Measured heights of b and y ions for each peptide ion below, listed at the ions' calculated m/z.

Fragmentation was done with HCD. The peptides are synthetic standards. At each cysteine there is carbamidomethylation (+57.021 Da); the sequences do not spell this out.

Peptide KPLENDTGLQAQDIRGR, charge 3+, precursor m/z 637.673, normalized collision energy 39
175.119 0.382 [y1],
226.155 0.126 [b2],
232.140 0.189 [y2],
251.166 0.423 [y4(2+)],
339.239 0.033 [b3],
372.709 0.036 [y6(2+)],
388.242 0.027 [y3],
408.228 0.073 [y7(2+)],
472.257 0.045 [y8(2+)],
501.326 0.436 [y4],
528.799 0.070 [y9(2+)],
557.310 0.195 [y10(2+)],
607.834 1.000 [y11(2+)],
616.353 0.060 [y5],
665.347 0.110 [y12(2+)],
722.369 0.345 [y13(2+)],
744.411 0.051 [y6],
786.890 0.604 [y14(2+)],
815.448 0.095 [y7],
843.432 0.501 [y15(2+)],
855.421 0.106 [b8],
891.958 0.594 [y16(2+)],
968.505 0.069 [b9]

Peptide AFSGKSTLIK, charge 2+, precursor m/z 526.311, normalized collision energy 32
147.113 0.748 [y1],
219.113 0.439 [b2],
260.197 0.211 [y2],
306.145 0.067 [b3],
345.231 0.027 [y6(2+)],
363.166 0.020 [b4],
373.281 0.031 [y3],
373.742 0.043 [y7(2+)],
417.258 0.633 [y8(2+)],
474.329 0.042 [y4],
490.792 0.544 [y9(2+)],
561.361 0.203 [y5],
578.293 0.039 [b6],
679.341 0.081 [b7],
689.456 0.095 [y6],
746.477 0.340 [y7],
792.425 0.321 [b8],
833.509 1.000 [y8],
905.509 0.149 [b9],
980.578 0.044 [y9]

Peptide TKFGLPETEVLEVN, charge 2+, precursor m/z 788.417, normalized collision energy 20
133.061 0.320 [y1],
230.150 0.228 [b2],
232.129 0.701 [y2],
361.172 0.194 [y3],
377.218 0.024 [b3],
434.240 0.026 [b4],
474.256 0.206 [y4],
502.258 0.006 [b9(2+)],
547.324 1.000 [b5],
551.793 0.053 [b10(2+)],
573.324 0.075 [y5],
608.335 0.098 [b11(2+)],
644.377 0.028 [b6],
672.856 0.944 [b12(2+)],
702.367 0.024 [y6],
722.390 0.779 [b13(2+)],
773.419 0.066 [b7],
803.415 0.027 [y7],
874.467 0.058 [b8],
932.457 0.008 [y8],
1003.509 0.106 [b9],
1029.510 0.488 [y9],
1102.578 0.246 [b10],
1142.594 0.019 [y10],
1199.615 0.016 [y11],
1215.662 0.327 [b11],
1344.705 0.624 [b12],
1346.684 0.099 [y12],
1443.773 0.125 [b13]

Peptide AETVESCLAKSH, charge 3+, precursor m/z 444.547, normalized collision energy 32
156.077 0.608 [y1],
201.087 1.000 [b2],
221.624 0.023 [y4(2+)],
243.109 0.523 [y2],
278.166 0.024 [y5(2+)],
302.135 0.141 [b3],
358.181 0.217 [y6(2+)],
371.204 0.478 [y3],
401.203 0.011 [b4],
401.697 0.472 [y7(2+)],
442.241 0.833 [y4],
466.219 0.654 [y8(2+)],
515.753 0.318 [y9(2+)],
555.325 0.448 [y5],
566.277 0.293 [y10(2+)],
630.798 0.024 [y11(2+)],
715.356 0.277 [y6],
802.388 0.679 [y7],
931.430 0.728 [y8],
1030.499 0.037 [y9]

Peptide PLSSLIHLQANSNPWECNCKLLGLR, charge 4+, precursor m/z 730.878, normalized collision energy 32
175.119 0.303 [y1],
211.144 0.793 [b2],
288.203 0.067 [y2],
298.176 0.209 [b3],
345.224 0.514 [y3],
350.247 0.021 [y6(2+)],
374.721 0.356 [b7(2+)],
385.208 0.062 [b4],
430.263 0.041 [y7(2+)],
431.263 0.076 [b8(2+)],
458.309 0.378 [y4],
487.284 0.057 [y8(2+)],
495.293 0.119 [b9(2+)],
498.292 0.159 [b5],
515.927 0.141 [y12(3+)],
530.811 0.073 [b10(2+)],
567.300 0.238 [y9(2+)],
571.393 0.343 [y5],
587.833 0.118 [b11(2+)],
611.376 0.132 [b6],
631.349 0.176 [b12(2+)],
631.821 0.248 [y10(2+)],
688.370 0.192 [b13(2+)],
699.488 0.172 [y6],
724.860 0.096 [y11(2+)],
725.026 0.035 [y18(3+)],
748.435 0.100 [b7],
770.713 0.298 [y19(3+)],
773.387 1.000 [y12(2+)],
808.407 0.098 [y20(3+)],
830.408 0.144 [y13(2+)],
846.102 0.055 [y21(3+)],
859.518 0.144 [y7],
861.519 0.069 [b8],
873.924 0.108 [y14(2+)],
875.113 0.084 [y22(3+)],
894.457 0.034 [b16(2+)],
904.123 0.701 [y23(3+)],
930.946 0.147 [y15(2+)],
941.818 0.247 [y24(3+)],
966.464 0.213 [y16(2+)],
973.561 0.174 [y8],
989.578 0.063 [b9],
1030.494 0.231 [y17(2+)],
1031.494 0.136 [b18(2+)],
1087.036 0.142 [y18(2+)],
1133.592 0.350 [y9],
1155.565 0.163 [y19(2+)],
1262.634 0.367 [y10],
1375.733 0.077 [b13],
1448.714 0.095 [y11],
1545.766 0.153 [y12]

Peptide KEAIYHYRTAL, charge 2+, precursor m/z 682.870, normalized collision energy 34
132.102 0.032 [y1],
258.145 0.141 [b2],
329.182 0.161 [b3],
380.709 0.089 [y6(2+)],
442.266 0.121 [b4],
453.229 0.023 [b7(2+)],
460.288 0.148 [y4],
462.240 0.121 [y7(2+)],
518.782 0.051 [y8(2+)],
531.280 0.043 [b8(2+)],
554.301 0.200 [y9(2+)],
581.804 0.027 [b9(2+)],
605.329 0.065 [b5],
617.322 0.100 [b10(2+)],
618.822 0.103 [y10(2+)],
623.351 0.415 [y5],
742.388 0.077 [b6],
760.410 0.631 [y6],
905.452 0.053 [b7],
923.473 1.000 [y7],
1036.557 0.269 [y8],
1107.595 0.461 [y9],
1236.637 0.291 [y10]

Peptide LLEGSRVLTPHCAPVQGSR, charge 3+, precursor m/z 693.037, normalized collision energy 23
175.119 0.125 [y1],
227.175 0.087 [b2],
554.769 0.673 [y10(2+)],
602.346 0.621 [b11(2+)],
605.293 0.364 [y11(2+)],
643.352 0.738 [y6],
682.361 0.641 [b12(2+)],
714.389 0.367 [y7],
717.880 1.000 [b13(2+)],
874.420 0.584 [y8],
925.968 0.804 [y17(2+)],
969.573 0.397 [b9]

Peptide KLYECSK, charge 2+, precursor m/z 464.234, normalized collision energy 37
147.113 0.762 [y1],
234.145 0.425 [y2],
394.175 1.000 [y3],
523.218 0.564 [y4],
686.281 0.881 [y5],
799.365 0.836 [y6]

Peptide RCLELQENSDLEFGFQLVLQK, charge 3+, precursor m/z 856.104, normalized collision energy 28
147.113 0.332 [y1],
244.166 0.102 [y4(2+)],
275.171 0.182 [y2],
388.255 0.628 [y3],
487.324 0.435 [y4],
559.266 0.432 [b4],
565.767 0.240 [b9(2+)],
600.408 0.311 [y5],
623.280 0.514 [b10(2+)],
672.350 0.413 [b5],
679.822 0.111 [b11(2+)],
728.466 0.203 [y6],
744.343 0.198 [b12(2+)],
800.408 0.525 [b6],
817.878 0.086 [b13(2+)],
846.388 0.102 [b14(2+)],
875.535 0.286 [y7],
929.451 0.386 [b7],
932.556 1.000 [y8],
1040.494 0.241 [b17(2+)],
1043.494 0.217 [b8],
1079.625 0.933 [y9],
1130.526 0.198 [b9],
1208.667 0.409 [y10],
1245.553 0.545 [b10],
1487.679 0.097 [b12]

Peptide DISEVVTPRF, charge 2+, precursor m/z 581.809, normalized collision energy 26
166.086 0.025 [y1],
229.118 0.361 [b2],
310.182 0.006 [y5(2+)],
316.150 0.266 [b3],
322.187 0.008 [y2],
359.716 0.046 [y6(2+)],
419.240 0.248 [y3],
445.193 0.223 [b4],
467.753 0.047 [y8(2+)],
520.288 0.540 [y4],
524.295 0.005 [y9(2+)],
544.261 0.200 [b5],
619.356 1.000 [y5],
643.330 0.057 [b6],
718.425 0.572 [y6],
744.377 0.029 [b7],
847.467 0.217 [y7],
934.499 0.894 [y8],
997.531 0.008 [b9]